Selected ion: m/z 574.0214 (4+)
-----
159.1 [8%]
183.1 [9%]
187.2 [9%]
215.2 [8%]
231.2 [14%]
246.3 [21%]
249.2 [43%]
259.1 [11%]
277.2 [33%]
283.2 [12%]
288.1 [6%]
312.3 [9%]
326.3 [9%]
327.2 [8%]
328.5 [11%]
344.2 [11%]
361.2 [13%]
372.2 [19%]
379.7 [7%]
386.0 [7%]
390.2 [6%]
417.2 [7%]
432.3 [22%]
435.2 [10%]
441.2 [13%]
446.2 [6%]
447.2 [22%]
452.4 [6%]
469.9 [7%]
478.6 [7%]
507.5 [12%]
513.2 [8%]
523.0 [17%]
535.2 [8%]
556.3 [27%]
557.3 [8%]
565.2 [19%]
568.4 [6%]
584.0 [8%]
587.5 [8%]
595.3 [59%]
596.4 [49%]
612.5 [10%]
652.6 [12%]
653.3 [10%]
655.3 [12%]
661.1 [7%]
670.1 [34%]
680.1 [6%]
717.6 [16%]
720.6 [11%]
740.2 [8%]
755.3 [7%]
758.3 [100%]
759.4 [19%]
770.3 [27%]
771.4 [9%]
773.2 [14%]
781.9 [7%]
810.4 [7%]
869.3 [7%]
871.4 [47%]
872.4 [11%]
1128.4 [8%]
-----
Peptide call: NPVC[Carbamidomethyl]HFVTPLDGSVDVDEHR
Probability correct: 0.99
Mods: carbamidomethylation on C4; Molecular formula: C98H149N29O33S; Mass error: -1.2 ppm; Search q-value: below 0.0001; Protein: MLX-interacting protein (MLXIP, Q9HAP2); Position in protein: 180-199; Taxon: Homo sapiens; Order taken from the database: N1-F6, P9-L10, G12-S13, H19-R20
Annotated peaks:
m/z 283.2: a3
m/z 312.3: y2
m/z 328.5: y5++
m/z 386.0: y6++
m/z 435.2: y7++
m/z 441.2: y3
m/z 447.2: y12+++
m/z 507.5: y9++
m/z 556.3: y4
m/z 557.3: y4 iso1
m/z 565.2: y10++
m/z 655.3: y5
m/z 670.1: y12++
m/z 720.6: y13++
m/z 755.3: b6
m/z 770.3: y6
m/z 771.4: y6 iso1
m/z 1128.4: y10

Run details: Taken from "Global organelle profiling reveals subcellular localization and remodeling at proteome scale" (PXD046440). The study's record names Homo sapiens and Human coronavirus OC43. Sample conditions: strain: HEK293; material: cells. Digestion was done with trypsin. How were the spectra acquired? On Orbitrap Fusion Lumos, using HCD. MS2 resolution: low (0.5 m/z tolerance).